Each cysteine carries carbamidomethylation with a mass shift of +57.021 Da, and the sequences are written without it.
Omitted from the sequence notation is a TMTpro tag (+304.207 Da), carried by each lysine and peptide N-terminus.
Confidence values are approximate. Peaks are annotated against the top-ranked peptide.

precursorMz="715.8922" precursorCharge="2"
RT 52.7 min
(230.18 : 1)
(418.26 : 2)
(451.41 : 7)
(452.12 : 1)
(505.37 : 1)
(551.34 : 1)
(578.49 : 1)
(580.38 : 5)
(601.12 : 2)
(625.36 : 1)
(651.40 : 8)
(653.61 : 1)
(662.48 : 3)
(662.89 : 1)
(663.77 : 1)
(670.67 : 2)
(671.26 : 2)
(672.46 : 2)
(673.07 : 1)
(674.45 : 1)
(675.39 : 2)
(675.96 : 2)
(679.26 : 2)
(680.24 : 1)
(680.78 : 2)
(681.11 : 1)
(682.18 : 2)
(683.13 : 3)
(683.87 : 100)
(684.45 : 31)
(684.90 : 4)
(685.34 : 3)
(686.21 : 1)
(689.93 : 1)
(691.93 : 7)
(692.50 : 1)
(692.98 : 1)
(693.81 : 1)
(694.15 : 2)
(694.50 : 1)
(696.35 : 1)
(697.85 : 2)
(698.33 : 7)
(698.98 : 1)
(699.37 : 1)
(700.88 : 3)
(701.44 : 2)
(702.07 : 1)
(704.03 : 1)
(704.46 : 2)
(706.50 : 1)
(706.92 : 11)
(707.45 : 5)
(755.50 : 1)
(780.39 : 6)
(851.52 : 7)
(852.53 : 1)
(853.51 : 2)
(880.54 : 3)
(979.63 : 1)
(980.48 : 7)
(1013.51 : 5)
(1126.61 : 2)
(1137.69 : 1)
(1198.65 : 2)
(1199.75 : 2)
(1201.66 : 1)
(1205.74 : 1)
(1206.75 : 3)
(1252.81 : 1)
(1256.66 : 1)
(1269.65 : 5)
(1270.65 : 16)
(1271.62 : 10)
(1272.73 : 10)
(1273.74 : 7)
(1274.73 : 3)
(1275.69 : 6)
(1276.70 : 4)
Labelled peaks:
- 451.41: y1
- 580.38: y2
- 651.40: y3
- 880.54: y5
- 780.39: b4
- 851.52: b5
- 980.48: b6
- 706.92: prec-H2O(2+)
- 852.53: b5 iso1
Proposed sequence: M(ox)VNDAEK [low, 60%]
Measured neutral mass: 1429.770 Da

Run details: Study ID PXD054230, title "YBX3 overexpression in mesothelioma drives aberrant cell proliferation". Sample: Homo sapiens. The sample: material: cultured cells; extract: OOPS interface (RNA-bound proteins); mixed conditions: mesothelioma patient-derived cell lines 7T, 8T, 13T and healthy primary control cells. The digest was prepared with trypsin. Acquired on Orbitrap Fusion Lumos with CID. Fragment masses are of low resolution, good to about 0.5 m/z.